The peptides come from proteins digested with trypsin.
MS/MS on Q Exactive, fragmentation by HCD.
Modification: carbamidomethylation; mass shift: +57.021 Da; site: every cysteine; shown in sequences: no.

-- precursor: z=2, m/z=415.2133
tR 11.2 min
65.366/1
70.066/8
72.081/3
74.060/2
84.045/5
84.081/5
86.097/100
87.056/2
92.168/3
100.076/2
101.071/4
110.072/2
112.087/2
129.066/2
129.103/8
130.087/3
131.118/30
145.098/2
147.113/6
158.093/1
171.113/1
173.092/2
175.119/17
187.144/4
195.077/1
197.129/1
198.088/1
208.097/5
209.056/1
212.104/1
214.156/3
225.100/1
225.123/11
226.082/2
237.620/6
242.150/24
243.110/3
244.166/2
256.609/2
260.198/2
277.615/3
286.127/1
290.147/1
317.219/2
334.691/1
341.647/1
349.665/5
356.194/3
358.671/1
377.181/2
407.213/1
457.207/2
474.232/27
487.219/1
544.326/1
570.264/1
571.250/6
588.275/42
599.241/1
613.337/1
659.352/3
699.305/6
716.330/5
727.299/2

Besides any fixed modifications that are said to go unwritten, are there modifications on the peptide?
Modifications to report: none.

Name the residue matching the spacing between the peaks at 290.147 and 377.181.
The residue matching the gap of 87.034 is serine (S), residue mass 87.032.

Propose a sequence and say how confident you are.
LQNPSDR
Probability: 99%
Other contenders: n/a

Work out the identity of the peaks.
70.066 is imm(P), 84.045 is imm(Q-NH3), 86.097 is imm(L/I), 87.056 is imm(N), 101.071 is imm(Q), 112.087 is imm(R-NH3), 158.093 is y1-NH3, 175.119 is y1, 212.104 is int. NP, 214.156 is a2, 225.123 is b2-NH3, 237.620 is y4++, 242.150 is b2, 243.110 is int. QN, 286.127 is y5-NH3++, 290.147 is y2, 349.665 is y6-H2O++, 356.194 is b3, 358.671 is y6++, 377.181 is y3, 457.207 is y4-NH3, 474.232 is y4, 570.264 is y5-H2O, 571.250 is y5-NH3, 588.275 is y5, 699.305 is y6-NH3, 716.330 is y6

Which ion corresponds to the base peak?
Peak m/z 86.097 -> imm(L/I): the immonium ion of leucine or isoleucine.